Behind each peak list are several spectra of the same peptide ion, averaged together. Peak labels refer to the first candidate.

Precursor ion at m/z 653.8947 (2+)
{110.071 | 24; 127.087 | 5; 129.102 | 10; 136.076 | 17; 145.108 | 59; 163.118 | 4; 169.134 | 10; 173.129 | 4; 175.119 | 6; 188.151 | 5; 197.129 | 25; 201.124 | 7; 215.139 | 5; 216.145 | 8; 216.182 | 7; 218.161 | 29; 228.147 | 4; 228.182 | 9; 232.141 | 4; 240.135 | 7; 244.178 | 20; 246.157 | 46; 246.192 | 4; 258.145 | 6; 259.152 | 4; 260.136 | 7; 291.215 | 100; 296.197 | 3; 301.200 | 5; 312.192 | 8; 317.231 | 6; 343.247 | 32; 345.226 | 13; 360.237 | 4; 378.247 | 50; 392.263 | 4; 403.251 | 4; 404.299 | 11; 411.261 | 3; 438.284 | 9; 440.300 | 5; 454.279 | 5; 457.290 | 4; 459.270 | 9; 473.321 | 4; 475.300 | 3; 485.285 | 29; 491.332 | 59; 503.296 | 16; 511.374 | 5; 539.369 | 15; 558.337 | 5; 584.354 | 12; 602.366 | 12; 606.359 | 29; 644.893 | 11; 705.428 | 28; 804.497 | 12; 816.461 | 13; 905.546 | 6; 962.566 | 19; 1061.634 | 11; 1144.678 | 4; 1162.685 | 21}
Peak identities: y_1 291.215; y_2 378.247; y_3 491.332; y_4 606.359; y_5 705.428; y_6 804.497; y_7 905.546; y_8 962.566; y_9 1061.634; b_1 246.157; b_2 345.226; b_4 503.296; b_5 602.366; b_7 816.461; y_2-H2O 360.237; y_3-H2O 473.321; b_4-H2O 485.285; b_5-H2O 584.354; a_1 218.161; a_2 317.231; a_4 475.300; precursor-H2O²⁺ 644.893; TV-CO internal 173.129; TV internal 201.124; VGT-H2O internal 240.135; VGT internal 258.145; whole tag 145.108
Matches: {"[iTRAQ4plex]-TVGTVVDLSK[iTRAQ4plex]": "almost certain, 99%"}
Elemental formula: C52[13C]6H103N13[15N]2O18
Calculated monoisotopic mass: 1305.7748 Da
Intensity explained: 64%
Bond coverage: 9 of 9

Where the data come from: The sample originates from Plasmodium falciparum. Ion dissociation was performed by HCD.